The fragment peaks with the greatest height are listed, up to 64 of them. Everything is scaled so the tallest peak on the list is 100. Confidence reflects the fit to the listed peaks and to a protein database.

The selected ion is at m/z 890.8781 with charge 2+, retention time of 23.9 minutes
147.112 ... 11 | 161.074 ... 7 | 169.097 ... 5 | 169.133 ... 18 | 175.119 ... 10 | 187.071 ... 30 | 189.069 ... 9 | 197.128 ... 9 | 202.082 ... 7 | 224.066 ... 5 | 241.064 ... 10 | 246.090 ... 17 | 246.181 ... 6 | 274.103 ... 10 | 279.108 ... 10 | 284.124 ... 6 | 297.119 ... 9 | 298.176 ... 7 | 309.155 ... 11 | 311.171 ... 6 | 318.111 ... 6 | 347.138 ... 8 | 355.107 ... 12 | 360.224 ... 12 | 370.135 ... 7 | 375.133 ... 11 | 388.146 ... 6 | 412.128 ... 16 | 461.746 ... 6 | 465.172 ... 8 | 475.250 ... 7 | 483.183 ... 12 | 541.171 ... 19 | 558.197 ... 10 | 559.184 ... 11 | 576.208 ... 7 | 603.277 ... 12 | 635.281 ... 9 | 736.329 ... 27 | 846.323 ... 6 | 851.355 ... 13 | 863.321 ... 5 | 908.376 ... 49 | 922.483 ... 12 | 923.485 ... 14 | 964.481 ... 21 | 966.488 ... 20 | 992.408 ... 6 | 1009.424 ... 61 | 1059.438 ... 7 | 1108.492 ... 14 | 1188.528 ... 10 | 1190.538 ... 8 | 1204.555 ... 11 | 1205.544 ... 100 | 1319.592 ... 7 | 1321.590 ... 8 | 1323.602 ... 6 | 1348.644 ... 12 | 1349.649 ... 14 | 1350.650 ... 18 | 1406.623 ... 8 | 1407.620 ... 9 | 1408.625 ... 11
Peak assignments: 147.112 (y1 +K) | 246.181 (y2 +V) | 360.224 (y3 +N) | 475.250 (y4 +D) | 635.281 (y5 +C(cam)) | 736.329 (y6 +T) | 851.355 (y7 +N(deam)) | 908.376 (y8 +G) | 1009.424 (y9 +T) | 1108.492 (y10 +V) | 1205.544 (y11 +P) | 603.277 (y11++) | 1319.592 (y12 +N) | 1406.623 (y13 +S) | 189.069 (b2 +GM) | 246.090 (b3 +G) | 375.133 (b4 +E) | 576.208 (b6 +SN) | 1188.528 (y11-NH3) | 558.197 (b6-H2O) | 559.184 (b6-NH3) | 161.074 (a2) | 347.138 (a4) | 169.133 (internal PV-CO) | 187.071 (internal GE) | 197.128 (internal PV) | 202.082 (internal SN) | 274.103 (internal GES) | 298.176 (internal PVT) | 311.171 (internal NPV) | 318.111 (internal MGE) | 388.146 (internal GESN) | 1407.620 (y13 M+1) | 1408.625 (y13 M+2)
Matches:
- GMGESNPVTGN(deam)TC(cam)DNVK 99%
Modified residues: deamidation on N11 and carbamidomethylation on C13; Bond coverage: 15 of 16; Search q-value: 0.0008; Source protein: Outer membrane protein A (ompA, P0A911); Taxon: Escherichia coli; Order taken from the database: G1-M2

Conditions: The sample derives from Escherichia coli. The sample: material: cells; medium: M9 minimal medium with glucose; extract: TCA-acetone protein extract, FASP tryptic digest; treatment: 13C-glucose labelling; dose: 5% 13C atom abundance. Protease for the digest: trypsin. Mass spectrometer: Orbitrap Fusion. Fragmentation method: HCD.